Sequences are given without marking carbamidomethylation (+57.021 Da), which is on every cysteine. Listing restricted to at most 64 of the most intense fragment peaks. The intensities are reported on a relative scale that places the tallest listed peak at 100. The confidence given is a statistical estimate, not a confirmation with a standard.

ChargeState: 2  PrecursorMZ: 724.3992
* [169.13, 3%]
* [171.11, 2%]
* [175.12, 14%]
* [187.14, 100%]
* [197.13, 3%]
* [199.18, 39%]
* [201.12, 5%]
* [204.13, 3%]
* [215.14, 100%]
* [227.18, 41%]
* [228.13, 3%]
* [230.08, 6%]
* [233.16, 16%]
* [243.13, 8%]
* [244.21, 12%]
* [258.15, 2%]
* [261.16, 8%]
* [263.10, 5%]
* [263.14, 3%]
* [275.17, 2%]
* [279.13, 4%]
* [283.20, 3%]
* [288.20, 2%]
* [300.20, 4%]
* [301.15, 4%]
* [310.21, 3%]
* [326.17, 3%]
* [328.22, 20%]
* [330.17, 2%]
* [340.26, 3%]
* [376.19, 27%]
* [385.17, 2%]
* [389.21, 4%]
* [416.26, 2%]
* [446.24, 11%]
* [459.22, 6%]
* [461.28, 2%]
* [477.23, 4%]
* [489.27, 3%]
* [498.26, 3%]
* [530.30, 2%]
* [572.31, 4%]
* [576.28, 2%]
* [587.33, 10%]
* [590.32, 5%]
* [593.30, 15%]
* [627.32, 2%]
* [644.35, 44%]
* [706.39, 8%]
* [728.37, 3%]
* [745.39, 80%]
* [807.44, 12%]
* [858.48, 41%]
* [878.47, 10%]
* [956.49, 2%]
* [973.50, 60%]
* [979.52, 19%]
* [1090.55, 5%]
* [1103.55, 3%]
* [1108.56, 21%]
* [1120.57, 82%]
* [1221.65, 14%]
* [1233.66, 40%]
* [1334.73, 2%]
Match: TIIFDITGGNQIR
Estimated probability: 0.99
Runners-up: nothing close
Monoisotopic mass: 1446.7831 Da | Mass error: +0.5 ppm | Share of listed intensity explained: 79% | Protein: p-glycoprotein 6, putative (EHI_081130, B1N3U1) | Position in protein: 130-142 | Species: Entamoeba histolytica | Neutral mass: 1446.784 Da
Fragment ions:
175.12: y1
187.14: a2
197.13: b2-H2O
199.18: internal II-CO
215.14: b2
227.18: internal II
233.16: internal IF-CO
261.16: internal IF
263.10: internal FD
288.20: y2
310.21: b3-H2O
328.22: b3
330.17: internal DIT
376.19: internal IFD
416.26: y3
477.23: internal FDIT
489.27: internal IIFD
530.30: y4
572.31: b5-H2O
587.33: y5
590.32: b5
627.32: y6-NH3
644.35: y6
728.37: y7-NH3
745.39: y7
858.48: y8
956.49: y9-NH3
973.50: y9
1103.55: y10-NH3
1120.57: y10
1233.66: y11

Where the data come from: Taxon: Entamoeba histolytica HM-1:IMSS. Sample conditions: strain: HM-1:IMSS; material: trophozoites; genotype: HA-EhRacM overexpression; treatment: DSP crosslinking; medium: BIS medium; extract: anti-HA co-immunoprecipitation eluate. Protein cleavage by trypsin. Instrument | Orbitrap Fusion Lumos.